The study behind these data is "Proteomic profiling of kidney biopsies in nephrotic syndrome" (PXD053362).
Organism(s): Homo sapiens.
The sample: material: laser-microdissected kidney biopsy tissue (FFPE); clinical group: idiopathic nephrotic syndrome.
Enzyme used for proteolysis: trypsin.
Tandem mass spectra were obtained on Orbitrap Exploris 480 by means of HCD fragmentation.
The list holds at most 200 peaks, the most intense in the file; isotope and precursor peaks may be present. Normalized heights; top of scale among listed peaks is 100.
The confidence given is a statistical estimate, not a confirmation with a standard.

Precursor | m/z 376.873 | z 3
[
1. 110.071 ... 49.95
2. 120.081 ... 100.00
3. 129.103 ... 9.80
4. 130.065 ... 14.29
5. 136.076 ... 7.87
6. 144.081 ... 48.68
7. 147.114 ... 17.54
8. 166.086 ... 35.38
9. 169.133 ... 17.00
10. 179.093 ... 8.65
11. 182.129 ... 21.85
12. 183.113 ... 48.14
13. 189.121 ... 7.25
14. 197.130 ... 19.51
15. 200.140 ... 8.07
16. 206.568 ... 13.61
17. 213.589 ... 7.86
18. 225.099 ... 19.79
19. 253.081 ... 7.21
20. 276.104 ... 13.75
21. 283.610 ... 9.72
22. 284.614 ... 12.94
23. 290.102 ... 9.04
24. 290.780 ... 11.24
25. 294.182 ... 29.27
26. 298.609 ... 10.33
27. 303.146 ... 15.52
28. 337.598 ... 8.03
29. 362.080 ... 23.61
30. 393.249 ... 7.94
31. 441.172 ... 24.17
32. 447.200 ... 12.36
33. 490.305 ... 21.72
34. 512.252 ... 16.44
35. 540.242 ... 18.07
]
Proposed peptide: SHTDVVPVFK
Certainty: 99%
Close rivals: none
Modifications: none; Elemental formula: C52H81N13O15; Bond coverage: 7 of 9; Protein: Aminoacylase-1 (ACY1, Q03154); Location: 79-88; Species: Homo sapiens; Neutral mass: 1127.597 Da
Assignments: 147.11 -> y1 +K, 294.18 -> y2 +F, 393.25 -> y3 +V, 197.13 -> y3^2, 490.31 -> y4 +P, 225.10 -> b2 +SH, 441.17 -> b4 +TD, 540.24 -> b5 +V, 129.10 -> y1-18, 110.07 -> imm. H, 120.08 -> imm. F